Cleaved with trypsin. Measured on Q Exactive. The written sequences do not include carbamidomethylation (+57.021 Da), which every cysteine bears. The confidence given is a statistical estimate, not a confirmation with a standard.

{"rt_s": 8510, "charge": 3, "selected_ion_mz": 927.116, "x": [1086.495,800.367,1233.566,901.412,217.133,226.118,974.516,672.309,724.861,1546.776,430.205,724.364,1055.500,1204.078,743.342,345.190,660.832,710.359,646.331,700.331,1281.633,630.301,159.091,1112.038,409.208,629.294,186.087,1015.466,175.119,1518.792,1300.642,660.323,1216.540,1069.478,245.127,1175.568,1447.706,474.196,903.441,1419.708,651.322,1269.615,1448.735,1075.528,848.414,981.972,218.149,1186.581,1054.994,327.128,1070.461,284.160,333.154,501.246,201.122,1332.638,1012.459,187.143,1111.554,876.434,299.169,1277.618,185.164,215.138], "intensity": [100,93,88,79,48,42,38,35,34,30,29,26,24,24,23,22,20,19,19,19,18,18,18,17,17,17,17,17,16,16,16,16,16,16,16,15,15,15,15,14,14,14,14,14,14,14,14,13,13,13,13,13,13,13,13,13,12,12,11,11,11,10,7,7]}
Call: AGPFGQLFRPDNFIFGQSGAGNN[Ammonia-loss]WAK (confidence 0.60); else AGPFGQLFRPDNFIFGQSGAGN[Ammonia-loss]NWAK (confidence 0.10)
Too few site-determining ions to place the modification firmly.
Measured neutral mass: 2778.326 Da
Identified fragments, taking the likeliest candidate: y8 800.37, b3 226.12, b9 974.52, y6 672.31, b13^2 isotope 724.86, b5 430.21, b13^2 724.36, y19^2 isotope 1055.50, y22^2 1204.08, y7 743.34, Imm-W 159.09, internal-GAG 186.09, y10 1015.47, b12 1300.64, y21^2 1175.57, b13 1447.71, internal-PDNF 474.20, y25^3 903.44, a13 1419.71, b18-17^2 981.97, y2 218.15, b11 1186.58, y19^2 1054.99, internal-PDN 327.13, internal-FGQ 333.15, y4 501.25, y2-17 201.12, y13 1332.64, y20^2 1111.55, internal-GQL 299.17, y23^2 1277.62